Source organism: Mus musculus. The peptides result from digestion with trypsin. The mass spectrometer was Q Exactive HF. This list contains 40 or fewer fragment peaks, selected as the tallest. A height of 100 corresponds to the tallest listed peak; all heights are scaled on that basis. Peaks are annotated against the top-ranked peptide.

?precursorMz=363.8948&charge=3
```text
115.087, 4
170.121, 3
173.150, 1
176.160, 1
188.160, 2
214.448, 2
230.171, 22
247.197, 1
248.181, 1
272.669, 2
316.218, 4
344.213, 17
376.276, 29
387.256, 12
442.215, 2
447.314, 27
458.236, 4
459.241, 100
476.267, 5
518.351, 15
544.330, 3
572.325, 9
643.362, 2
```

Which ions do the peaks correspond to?
m/z 376.276: y(1) +K(+229.16)
m/z 447.314: y(2) +A
m/z 518.351: y(3) +A
m/z 316.218: y(4)++ +L
m/z 459.241: b(3) +(+42.01)-M(+15.99)LR
m/z 572.325: b(4) +L
m/z 643.362: b(5) +A
m/z 442.215: b(3)-NH3
m/z 544.330: a(4)
m/z 230.171: intact tag

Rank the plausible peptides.
(+42.01)-M(+15.99)LRLAAK(+229.16) - 0.95

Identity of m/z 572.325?
For m/z 572.325, the assignment is b(4): the first 4 residues (MLRL), charge 1+.

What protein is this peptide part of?
RNA helicase Mov10l1 (Mov10l1, D3YWG8), residues 1 to 7.